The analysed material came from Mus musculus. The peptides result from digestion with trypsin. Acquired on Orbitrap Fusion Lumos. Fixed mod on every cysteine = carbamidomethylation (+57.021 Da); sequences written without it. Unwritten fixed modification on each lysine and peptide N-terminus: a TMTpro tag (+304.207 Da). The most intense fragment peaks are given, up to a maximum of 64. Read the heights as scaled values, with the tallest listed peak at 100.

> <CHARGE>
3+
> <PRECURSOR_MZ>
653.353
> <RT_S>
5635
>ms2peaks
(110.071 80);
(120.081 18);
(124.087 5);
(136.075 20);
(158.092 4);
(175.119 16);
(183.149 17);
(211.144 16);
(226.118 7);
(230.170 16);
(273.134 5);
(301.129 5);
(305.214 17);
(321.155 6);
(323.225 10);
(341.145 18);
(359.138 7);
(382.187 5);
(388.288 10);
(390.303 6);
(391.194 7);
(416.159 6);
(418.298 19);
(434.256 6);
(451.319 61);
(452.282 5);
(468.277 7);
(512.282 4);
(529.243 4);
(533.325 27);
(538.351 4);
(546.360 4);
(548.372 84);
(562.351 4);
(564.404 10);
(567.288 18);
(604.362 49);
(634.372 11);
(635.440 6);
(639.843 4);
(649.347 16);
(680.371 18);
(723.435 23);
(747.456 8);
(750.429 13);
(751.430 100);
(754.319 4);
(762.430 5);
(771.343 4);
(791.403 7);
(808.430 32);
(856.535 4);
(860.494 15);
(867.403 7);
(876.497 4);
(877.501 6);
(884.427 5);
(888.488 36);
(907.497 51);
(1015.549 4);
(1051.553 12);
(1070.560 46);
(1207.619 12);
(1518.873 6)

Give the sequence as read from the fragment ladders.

The precursor ion (m/z 653.353, charge 3+) has a neutral mass of 1957.037 Da.

The y-ion series, read from the C-terminus, with a start of 19.018 (water plus a proton):
y1 175.119: +156.101 = R
y(n) 567.288: +392.169 = a gap that this step does not resolve
y(n) 680.371: +113.083 = L/I
y(n) 808.430: +128.059 = Q
y(n) 907.497: +99.067 = V
y(n) 1070.560: +163.063 = Y
y(n) 1207.619: +137.059 = H
The last y ion falls 750.43 short of MH+, which corresponds to a gap that this step does not resolve

b-ion series, N-terminus onward, starting at 1.007 (a proton):
b1 418.298: +417.291 = L/I with the terminal +304.21
b2 533.325: +115.027 = D
b3 604.362: +71.037 = A
b4 751.430: +147.068 = F
b5 888.488: +137.058 = H
b6 1051.553: +163.065 = Y

From these steps alone: LDAFHYVQL<gap 392.169>R. Read L as L or I.

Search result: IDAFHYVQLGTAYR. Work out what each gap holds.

- GTAY: calculated 392.170, observed 392.169
Peptide mass: 1957.038 Da (calculated).

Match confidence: secure
Peaks accounted for: 175.12: y1 | 567.29: y5 | 680.37: y6 | 808.43: y7 | 907.50: y8 | 1070.56: y9 | 1207.62: y10 | 418.30: b1 | 533.33: b2 | 604.36: b3 | 751.43: b4 | 888.49: b5 | 1051.55: b6 | 639.84: b8++ | 158.09: y1-NH3 | 321.16: y2-NH3 | 791.40: y7-NH3 | 390.30: a1 | 723.44: a4 | 860.49: a5 | 273.13: internal HY-CO | 301.13: internal HY | 391.19: internal YVQ | 110.07: immonium H | 120.08: immonium F | 136.08: immonium Y | 305.21: cleaved tag